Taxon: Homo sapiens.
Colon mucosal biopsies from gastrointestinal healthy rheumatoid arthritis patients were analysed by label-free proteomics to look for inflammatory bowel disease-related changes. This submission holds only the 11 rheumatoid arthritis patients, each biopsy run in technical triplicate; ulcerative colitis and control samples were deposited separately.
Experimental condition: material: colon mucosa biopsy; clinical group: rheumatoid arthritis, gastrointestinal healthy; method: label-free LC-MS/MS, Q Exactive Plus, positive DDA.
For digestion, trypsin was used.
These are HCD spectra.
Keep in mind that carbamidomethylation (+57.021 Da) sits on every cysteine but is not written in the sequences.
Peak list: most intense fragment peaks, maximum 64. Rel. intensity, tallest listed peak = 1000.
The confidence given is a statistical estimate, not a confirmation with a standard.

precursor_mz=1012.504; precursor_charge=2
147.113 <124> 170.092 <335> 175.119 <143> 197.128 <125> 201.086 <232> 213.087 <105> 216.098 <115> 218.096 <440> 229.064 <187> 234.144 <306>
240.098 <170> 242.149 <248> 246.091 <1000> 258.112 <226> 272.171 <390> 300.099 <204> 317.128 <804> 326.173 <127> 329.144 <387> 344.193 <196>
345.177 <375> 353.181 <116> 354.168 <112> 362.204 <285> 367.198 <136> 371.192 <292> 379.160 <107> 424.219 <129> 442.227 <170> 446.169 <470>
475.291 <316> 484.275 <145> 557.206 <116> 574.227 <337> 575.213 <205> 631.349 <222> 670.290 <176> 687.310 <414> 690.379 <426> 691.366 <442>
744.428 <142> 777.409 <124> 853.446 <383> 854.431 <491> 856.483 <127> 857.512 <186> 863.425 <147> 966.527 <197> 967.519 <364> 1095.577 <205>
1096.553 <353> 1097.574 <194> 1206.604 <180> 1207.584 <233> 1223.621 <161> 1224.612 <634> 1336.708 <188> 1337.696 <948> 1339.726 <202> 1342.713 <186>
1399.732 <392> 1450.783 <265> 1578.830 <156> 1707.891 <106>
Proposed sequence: NMAEQIIQEIYSQ(+0.98)IQSK
Match confidence: 85%
Other possibilities: NMAEQIIQ(+0.98)EIYSQIQSK, probability 15%
The fragments leave the site open.
Elemental formula: C87H142N22O31S
Share of listed intensity explained: 67%
Precursor neutral mass: 2022.993 Da
Marked peaks for the first candidate: [(147.113, "y1 +K"), (234.144, "y2 +S"), (362.204, "y3 +Q"), (475.291, "y4 +I"), (691.366, "y6 +SQ(+0.98)"), (854.431, "y7 +Y"), (967.519, "y8 +I"), (1096.553, "y9 +E"), (1224.612, "y10 +Q"), (1337.696, "y11 +I"), (1450.783, "y12 +I"), (1578.830, "y13 +Q"), (1707.891, "y14 +E"), (246.091, "b2 +NM"), (317.128, "b3 +A"), (446.169, "b4 +E"), (574.227, "b5 +Q"), (687.310, "b6 +I"), (344.193, "y3-H2O"), (345.177, "y3-NH3"), (1206.604, "y10-H2O"), (1207.584, "y10-NH3"), (229.064, "b2-NH3"), (300.099, "b3-NH3"), (557.206, "b5-NH3"), (670.290, "b6-NH3"), (218.096, "a2"), (201.086, "int. AE"), (216.098, "int. QS"), (242.149, "int. QI"), (329.144, "int. AEQ"), (353.181, "int. EQI-H2O"), (371.192, "int. EQI"), (442.227, "int. AEQI"), (484.275, "int. EQII")]